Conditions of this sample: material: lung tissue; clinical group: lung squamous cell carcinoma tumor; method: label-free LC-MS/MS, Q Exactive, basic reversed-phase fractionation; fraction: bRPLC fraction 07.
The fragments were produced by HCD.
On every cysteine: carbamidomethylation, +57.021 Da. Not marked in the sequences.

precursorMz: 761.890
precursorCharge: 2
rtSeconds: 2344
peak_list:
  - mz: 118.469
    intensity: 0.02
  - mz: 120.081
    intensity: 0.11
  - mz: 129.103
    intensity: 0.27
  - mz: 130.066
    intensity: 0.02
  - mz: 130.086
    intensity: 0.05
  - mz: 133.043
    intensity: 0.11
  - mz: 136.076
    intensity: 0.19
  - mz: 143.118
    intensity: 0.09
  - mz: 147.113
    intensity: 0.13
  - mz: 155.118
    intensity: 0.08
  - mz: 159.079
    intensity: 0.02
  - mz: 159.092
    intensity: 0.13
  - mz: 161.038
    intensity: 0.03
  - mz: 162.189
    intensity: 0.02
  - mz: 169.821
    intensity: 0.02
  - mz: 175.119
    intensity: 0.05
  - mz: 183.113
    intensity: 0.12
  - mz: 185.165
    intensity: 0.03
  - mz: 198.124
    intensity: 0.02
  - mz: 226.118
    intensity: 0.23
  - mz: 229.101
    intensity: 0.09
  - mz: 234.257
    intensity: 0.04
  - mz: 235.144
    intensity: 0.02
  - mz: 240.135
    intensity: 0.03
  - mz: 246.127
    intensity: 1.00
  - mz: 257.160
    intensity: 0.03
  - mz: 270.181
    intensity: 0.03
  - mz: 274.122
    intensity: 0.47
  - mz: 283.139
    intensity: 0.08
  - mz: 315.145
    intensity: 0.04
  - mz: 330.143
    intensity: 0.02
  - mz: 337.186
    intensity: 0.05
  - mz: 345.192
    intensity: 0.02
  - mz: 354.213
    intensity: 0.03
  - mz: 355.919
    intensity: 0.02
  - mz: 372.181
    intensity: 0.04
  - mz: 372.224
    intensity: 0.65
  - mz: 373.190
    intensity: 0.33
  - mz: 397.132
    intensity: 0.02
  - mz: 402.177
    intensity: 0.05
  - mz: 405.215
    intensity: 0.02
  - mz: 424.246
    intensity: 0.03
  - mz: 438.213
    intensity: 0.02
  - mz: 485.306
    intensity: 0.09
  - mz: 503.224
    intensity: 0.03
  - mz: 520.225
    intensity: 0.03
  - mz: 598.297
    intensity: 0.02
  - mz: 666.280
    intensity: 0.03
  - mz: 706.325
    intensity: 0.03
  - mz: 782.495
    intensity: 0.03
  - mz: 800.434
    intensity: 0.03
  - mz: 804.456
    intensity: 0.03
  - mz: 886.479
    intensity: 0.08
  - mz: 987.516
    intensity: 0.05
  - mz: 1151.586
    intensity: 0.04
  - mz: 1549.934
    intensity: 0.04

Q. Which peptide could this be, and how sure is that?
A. CLVYTSWQIPQK
Probability correct: 99%

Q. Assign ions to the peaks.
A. 246.13 [a2] | 372.22 [y3] | 274.12 [b2] | 373.19 [b3] | 129.10 [y1-H2O] | 226.12 [internal PQ] | 136.08 [Y immonium] | 147.11 [y1] | 159.09 [W immonium] | 133.04 [a1] | 485.31 [y4] | 886.48 [y7] | 402.18 [internal SWQ] | 130.09 [y1-NH3] | 987.52 [y8] | 315.15 [internal WQ] | 503.22 [internal TSWQ] | 354.21 [y3-H2O] | 257.16 [y2-H2O] | 706.33 [b6-H2O] | 198.12 [internal PQ-CO] | 345.19 [a3]

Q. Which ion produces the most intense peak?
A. m/z 246.127 is due to a2, that is, the first 2 residues (CL), charge 1+, minus CO.